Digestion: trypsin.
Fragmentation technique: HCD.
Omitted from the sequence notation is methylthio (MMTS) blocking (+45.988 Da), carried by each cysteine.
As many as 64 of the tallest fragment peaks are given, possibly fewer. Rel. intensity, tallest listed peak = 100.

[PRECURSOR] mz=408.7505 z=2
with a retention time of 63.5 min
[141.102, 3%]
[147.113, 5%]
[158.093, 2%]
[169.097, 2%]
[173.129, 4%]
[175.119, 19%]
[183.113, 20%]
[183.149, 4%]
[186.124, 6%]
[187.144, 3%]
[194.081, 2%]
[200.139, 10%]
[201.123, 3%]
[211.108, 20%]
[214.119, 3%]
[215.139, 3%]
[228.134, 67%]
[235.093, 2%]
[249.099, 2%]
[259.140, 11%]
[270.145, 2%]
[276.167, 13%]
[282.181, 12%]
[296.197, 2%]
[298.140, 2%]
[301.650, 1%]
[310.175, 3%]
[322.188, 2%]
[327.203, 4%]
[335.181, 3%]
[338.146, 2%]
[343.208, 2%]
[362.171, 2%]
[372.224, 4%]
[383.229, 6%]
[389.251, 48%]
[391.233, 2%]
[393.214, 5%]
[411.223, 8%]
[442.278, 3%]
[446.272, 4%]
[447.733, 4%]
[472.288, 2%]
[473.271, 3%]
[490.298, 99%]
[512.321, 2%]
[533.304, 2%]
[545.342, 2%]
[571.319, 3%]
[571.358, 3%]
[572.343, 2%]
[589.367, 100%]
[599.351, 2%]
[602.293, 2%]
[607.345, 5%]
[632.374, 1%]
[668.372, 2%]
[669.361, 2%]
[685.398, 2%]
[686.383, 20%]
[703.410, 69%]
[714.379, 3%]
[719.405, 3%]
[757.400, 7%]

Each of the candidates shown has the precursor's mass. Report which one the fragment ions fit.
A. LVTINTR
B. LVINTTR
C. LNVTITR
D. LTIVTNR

Final answer: C, LNVTITR. Match counts for b and y ions: 3 for A, 3 for B, 8 for C and 3 for D.

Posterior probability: 99%
Assignments: 158.093 -> y1-NH3+; 173.129 -> VT-CO internal; 175.119 -> y1+; 183.113 -> VT-H2O internal; 186.124 -> NV-CO internal; 187.144 -> TI-CO internal; 200.139 -> a2+; 201.123 -> VT internal; 211.108 -> b2-NH3+; 214.119 -> NV internal; 215.139 -> TI internal; 228.134 -> b2+; 259.140 -> y2-NH3+; 276.167 -> y2+; 310.175 -> b3-NH3+; 327.203 -> b3+; 372.224 -> y3-NH3+; 389.251 -> y3+; 411.223 -> b4-NH3+; 472.288 -> y4-H2O+; 473.271 -> y4-NH3+; 490.298 -> y4+; 571.358 -> y5-H2O+; 572.343 -> y5-NH3+; 589.367 -> y5+; 685.398 -> y6-H2O+; 686.383 -> y6-NH3+; 703.410 -> y6+